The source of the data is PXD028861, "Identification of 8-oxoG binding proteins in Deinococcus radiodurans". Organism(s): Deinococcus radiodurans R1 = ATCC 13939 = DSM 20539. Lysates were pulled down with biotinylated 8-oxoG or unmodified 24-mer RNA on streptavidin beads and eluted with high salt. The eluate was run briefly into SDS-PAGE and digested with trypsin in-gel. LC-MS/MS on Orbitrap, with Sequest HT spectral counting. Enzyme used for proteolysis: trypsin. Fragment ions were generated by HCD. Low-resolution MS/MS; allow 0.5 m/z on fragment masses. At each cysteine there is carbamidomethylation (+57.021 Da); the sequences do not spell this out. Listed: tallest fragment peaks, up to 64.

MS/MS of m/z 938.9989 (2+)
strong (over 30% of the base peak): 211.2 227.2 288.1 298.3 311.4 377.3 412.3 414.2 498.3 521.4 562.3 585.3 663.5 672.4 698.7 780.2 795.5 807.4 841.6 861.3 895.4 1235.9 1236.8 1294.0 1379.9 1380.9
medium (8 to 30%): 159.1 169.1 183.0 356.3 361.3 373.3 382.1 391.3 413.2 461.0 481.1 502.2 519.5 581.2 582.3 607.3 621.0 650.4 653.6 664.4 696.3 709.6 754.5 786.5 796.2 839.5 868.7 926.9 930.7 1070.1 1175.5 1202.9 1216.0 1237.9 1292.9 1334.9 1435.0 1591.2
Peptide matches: {"TGEPISGPVVVGIMYVMK": "90%"}
Formula: C85H141N19O24S2; Calculated mass: 1875.9838 Da; Precursor mass error: -0.3 ppm; Share of listed intensity explained: 27%; Bond coverage: 7 of 17; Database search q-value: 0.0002; Protein match: DNA-directed RNA polymerase subunit beta (rpoB, Q9RVV9); Species: Deinococcus radiodurans
What each peak is: y3+ at 377.3; y7+ at 841.6; y11+ at 1235.9; y12+ at 1292.9; y13+ at 1379.9; y15++ at 795.5; b2+ at 159.1; b3+ at 288.1; b5+ at 498.3; b6+ at 585.3; y15-H2O++ at 786.5; y11+ 13C at 1236.8